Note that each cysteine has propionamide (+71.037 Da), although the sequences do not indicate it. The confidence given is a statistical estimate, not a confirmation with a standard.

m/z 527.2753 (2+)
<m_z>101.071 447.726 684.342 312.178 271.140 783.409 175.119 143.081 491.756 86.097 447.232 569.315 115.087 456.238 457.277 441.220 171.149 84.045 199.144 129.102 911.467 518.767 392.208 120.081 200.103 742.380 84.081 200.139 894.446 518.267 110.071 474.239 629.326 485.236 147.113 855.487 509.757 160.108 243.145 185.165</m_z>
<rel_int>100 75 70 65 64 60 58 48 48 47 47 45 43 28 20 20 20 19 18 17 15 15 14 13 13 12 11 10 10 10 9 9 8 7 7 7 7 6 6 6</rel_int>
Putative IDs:
- AAQVDKEHR	almost certain
Modifications: none
Error: -0.2 ppm
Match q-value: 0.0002
Species: Bos taurus
Peptide ends: one end was not made by the enzyme
Peak assignments: 175.119 = y1 | 312.178 = y2 | 441.220 = y3 | 569.315 = y4 | 684.342 = y5 | 783.409 = y6 | 392.208 = y6++ | 911.467 = y7 | 456.238 = y7++ | 491.756 = y8++ | 143.081 = b2 | 271.140 = b3 | 485.236 = b5 | 894.446 = y7-NH3 | 447.232 = y7-H2O++ | 447.726 = y7-NH3++ | 115.087 = a2 | 243.145 = a3 | 518.267 = prec-H2O++ | 518.767 = prec-NH3++ | 200.103 = internal AQ | 84.045 = imm E-H2O | 84.081 = imm K-NH3 | 101.071 = imm Q | 110.071 = imm H

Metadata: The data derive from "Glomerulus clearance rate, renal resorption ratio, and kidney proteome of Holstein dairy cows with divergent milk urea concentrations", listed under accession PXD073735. Material from Bos taurus was analysed. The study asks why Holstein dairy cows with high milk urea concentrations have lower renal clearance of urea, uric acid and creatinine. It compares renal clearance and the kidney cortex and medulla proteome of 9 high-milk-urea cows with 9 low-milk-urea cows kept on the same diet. Experimental condition: strain: German Holstein; material: kidney cortex and medulla; medium: total mixed ration, 15% crude protein. Protease: trypsin. The instrument was Q Exactive HF.